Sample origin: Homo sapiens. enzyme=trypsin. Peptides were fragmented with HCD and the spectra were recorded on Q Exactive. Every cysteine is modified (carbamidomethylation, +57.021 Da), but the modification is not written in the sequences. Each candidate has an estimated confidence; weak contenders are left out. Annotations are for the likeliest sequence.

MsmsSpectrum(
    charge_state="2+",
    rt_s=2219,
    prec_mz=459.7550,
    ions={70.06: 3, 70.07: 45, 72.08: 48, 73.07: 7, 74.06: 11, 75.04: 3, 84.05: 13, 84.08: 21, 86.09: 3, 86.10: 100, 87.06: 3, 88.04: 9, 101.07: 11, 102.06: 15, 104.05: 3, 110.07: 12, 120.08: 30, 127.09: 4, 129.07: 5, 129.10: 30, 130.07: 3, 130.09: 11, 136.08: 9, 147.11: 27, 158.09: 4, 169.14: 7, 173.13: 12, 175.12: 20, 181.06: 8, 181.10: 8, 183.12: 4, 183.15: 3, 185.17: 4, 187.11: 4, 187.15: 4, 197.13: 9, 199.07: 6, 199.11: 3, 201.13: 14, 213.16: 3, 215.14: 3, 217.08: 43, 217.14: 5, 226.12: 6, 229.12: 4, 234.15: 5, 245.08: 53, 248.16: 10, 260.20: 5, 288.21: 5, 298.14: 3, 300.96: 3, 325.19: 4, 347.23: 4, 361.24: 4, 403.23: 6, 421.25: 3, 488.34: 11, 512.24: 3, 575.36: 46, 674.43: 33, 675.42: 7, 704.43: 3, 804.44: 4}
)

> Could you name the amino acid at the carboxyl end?
Arginine (R).

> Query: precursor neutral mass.
917.495 Da, i.e. (m/z − 1.00728) × 2.

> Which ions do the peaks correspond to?
y1 +R = 175.12, y2 +L = 288.21, y5 +SSL = 575.36, y6 +V = 674.43, b2 +DE = 245.08, y1-17 = 158.09, a1 = 88.04, a2 = 217.08, int SL-28 = 173.13, int SL-18 = 183.12, int VS = 187.11, int SL = 201.13, int EV = 229.12, imm V = 72.08, imm E-18 = 84.05, imm L/I = 86.10, imm E = 102.06

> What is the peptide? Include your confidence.
DEVSSLLR, probability 0.90

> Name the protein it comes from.
T-complex protein 1 subunit theta (CCT8, P50990), residues 158 to 165.

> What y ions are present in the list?
y1, y2, y5 and y6.